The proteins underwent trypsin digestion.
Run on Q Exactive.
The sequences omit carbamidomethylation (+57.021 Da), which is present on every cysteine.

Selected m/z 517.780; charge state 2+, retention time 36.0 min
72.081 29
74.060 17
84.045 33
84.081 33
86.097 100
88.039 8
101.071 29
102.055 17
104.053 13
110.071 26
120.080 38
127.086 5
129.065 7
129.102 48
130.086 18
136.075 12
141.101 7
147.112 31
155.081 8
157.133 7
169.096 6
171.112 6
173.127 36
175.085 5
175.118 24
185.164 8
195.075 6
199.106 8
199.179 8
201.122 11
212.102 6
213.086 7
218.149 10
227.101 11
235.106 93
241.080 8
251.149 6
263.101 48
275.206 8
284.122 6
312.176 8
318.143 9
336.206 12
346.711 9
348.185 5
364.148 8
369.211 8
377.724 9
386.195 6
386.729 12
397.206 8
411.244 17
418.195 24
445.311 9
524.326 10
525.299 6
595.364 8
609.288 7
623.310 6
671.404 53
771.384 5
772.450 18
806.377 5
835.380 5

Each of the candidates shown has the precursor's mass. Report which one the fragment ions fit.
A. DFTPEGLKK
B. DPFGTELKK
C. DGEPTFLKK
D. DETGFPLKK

Best fit: A
Matches among the b and y ions: 9 for A, 3 for B, 2 for C and 2 for D.

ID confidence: 0.99
Assignments: 74.060 immonium T, 84.045 immonium E-H2O, 84.081 immonium K-NH3, 86.097 immonium L/I, 88.039 a1, 102.055 immonium E, 120.080 immonium F, 129.102 y1-H2O, 130.086 y1-NH3, 147.112 y1, 171.112 int. GL, 199.106 int. TP, 227.101 int. PE, 235.106 a2, 263.101 b2, 275.206 y2, 284.122 int. PEG, 336.206 y6++, 364.148 b3, 377.724 y7-H2O++, 386.729 y7++, 397.206 int. PEGL, 445.311 y4, 525.299 int. PEGLK, 671.404 y6, 772.450 y7